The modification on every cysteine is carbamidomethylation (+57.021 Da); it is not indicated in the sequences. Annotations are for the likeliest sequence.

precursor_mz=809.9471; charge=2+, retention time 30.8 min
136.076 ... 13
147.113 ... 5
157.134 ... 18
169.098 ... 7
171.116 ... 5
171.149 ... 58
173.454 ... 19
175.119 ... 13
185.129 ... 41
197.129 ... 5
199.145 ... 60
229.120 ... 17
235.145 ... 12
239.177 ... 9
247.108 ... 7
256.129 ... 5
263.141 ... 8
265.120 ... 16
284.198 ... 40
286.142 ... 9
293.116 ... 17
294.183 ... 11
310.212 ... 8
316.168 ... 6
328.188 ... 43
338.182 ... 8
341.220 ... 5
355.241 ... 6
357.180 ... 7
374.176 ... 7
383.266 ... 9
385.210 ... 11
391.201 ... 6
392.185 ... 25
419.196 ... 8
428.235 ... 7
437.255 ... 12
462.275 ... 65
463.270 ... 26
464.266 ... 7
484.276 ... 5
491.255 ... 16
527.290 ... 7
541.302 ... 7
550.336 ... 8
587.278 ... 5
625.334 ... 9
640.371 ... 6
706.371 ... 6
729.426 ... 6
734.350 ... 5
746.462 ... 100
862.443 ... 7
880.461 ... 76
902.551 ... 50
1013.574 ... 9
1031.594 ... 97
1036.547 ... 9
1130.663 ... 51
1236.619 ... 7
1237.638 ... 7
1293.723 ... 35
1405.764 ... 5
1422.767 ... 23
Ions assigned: 147.113 -> y1 +K, 294.183 -> y2 +F, 462.275 -> y4 +PA, 625.334 -> y5 +Y, 880.461 -> y8 +PGT, 1036.547 -> y10 +GV, 1236.619 -> y12 +AE, 185.129 -> b2 +AI, 284.198 -> b3 +V, 383.266 -> b4 +V, 640.371 -> b7 +AEG, 862.443 -> y8-H2O, 157.134 -> a2, 256.129 -> PGT internal, 286.142 -> EGV internal, 316.168 -> PAF internal, 357.180 -> VAEG internal, 419.196 -> PGTY internal, 136.076 -> Imm-Y
Suggested sequence: AIVVAEGVPGTYPAFK
Reliability: almost certain, 99%
PTMs: none
Molecular formula: C77H119N17O21
Monoisotopic mass: 1617.8766 Da
Intensity explained: 29%
From protein: Periplasmic binding protein domain-containing protein (HMPREF0397_1859, D5RF74)
Measured neutral mass: 1617.880 Da
Order not fixed by the main ion series: A1-I2, A5-E6, P9-T11, P13-A14

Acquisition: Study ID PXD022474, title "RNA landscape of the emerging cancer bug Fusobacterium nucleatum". Material from Fusobacterium nucleatum subsp. nucleatum ATCC 23726 was analysed. Experimental condition: strain: ATCC 23726. Protein digestion was performed with trypsin. Which instrument and fragmentation? Orbitrap Fusion and HCD.